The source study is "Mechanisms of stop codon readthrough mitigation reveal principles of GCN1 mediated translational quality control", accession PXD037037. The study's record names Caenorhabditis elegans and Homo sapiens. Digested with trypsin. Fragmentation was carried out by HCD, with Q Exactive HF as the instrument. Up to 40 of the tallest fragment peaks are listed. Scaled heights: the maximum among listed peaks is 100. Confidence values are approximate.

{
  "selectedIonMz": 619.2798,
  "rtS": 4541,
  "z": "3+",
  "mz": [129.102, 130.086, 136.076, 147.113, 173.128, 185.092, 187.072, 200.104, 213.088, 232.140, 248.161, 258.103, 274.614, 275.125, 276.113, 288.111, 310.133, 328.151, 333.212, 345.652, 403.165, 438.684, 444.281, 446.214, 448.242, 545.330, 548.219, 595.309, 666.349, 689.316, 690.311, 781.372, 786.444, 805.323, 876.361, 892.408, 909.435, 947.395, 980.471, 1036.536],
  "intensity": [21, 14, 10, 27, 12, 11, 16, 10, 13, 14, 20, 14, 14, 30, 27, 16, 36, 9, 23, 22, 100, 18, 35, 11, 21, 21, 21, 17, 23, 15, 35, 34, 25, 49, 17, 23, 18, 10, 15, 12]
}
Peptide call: HHASDAADAAQDAFDSVK, probability 99%
Modified residues: none
Elemental formula: C77H114N24O30
Explained intensity: 68%
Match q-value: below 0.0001
Source protein: Plant Late Embryo Abundant (LEA) related (lea-1, H2FLL1)
Residues: 819-836
Species: Caenorhabditis elegans
Observed mass: 1854.818 Da
Ion assignments:
* 129.10 = y1-H2O
* 130.09 = y1-NH3
* 147.11 = y1
* 187.07 = internal DA
* 200.10 = internal AQ
* 274.61 = b5^2
* 275.13 = b2
* 310.13 = b6^2
* 328.15 = b3-H2O
* 333.21 = y3
* 345.65 = b7^2
* 403.17 = b8^2
* 438.68 = b9^2
* 446.21 = y8-H2O^2
* 448.24 = y4
* 548.22 = b5
* 595.31 = y5
* 666.35 = y6
* 781.37 = y7
* 805.32 = b8
* 876.36 = b9
* 892.41 = y8-NH3
* 909.44 = y8
* 947.40 = b10
* 980.47 = y9